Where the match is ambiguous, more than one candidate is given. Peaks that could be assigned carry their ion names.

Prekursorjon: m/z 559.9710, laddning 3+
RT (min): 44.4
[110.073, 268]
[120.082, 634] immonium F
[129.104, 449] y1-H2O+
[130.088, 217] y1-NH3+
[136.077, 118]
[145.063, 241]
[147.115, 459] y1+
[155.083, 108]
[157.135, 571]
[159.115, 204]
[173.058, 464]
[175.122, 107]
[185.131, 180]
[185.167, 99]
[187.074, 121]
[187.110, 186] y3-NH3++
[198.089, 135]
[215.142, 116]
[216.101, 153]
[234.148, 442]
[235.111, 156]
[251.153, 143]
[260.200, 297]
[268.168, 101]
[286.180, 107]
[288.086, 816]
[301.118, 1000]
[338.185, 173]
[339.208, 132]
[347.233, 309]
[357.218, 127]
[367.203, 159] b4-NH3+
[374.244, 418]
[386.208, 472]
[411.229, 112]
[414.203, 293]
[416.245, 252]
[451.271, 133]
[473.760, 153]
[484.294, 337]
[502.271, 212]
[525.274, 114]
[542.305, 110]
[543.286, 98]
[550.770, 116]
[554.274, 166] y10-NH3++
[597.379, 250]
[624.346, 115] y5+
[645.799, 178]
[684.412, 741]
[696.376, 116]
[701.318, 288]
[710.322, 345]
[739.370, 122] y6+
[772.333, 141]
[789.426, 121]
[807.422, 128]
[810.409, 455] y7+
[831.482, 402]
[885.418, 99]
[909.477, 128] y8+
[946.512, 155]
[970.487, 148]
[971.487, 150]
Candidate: QAALVANTVADSFKDK
Chance of being right: 90%
Theoretical neutral mass: 1676.8733 Da
Share of listed intensity explained: 19%
Bond coverage: 5 of 15
Source protein: Capsular polysaccharide biosynthesis protein CpsC (KIJ12_08765, A0A9Q3SYL5)
Residues: 171-186
Protein's organism: Leuconostoc gasicomitatum
Measured neutral mass: 1676.891 Da
Order not fixed by the main ion series: Q1-T8, S12-D15

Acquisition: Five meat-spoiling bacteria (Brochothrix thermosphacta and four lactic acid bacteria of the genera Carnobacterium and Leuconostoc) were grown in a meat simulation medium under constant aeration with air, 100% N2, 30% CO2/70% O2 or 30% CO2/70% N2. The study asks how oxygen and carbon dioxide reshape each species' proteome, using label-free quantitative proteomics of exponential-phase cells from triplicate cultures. Conditions of this sample: material: bacterial cells; medium: meat simulation medium; time: exponential growth phase. The proteins underwent trypsin digestion. MS instrument: Q Exactive HF-X | fragmentation: HCD.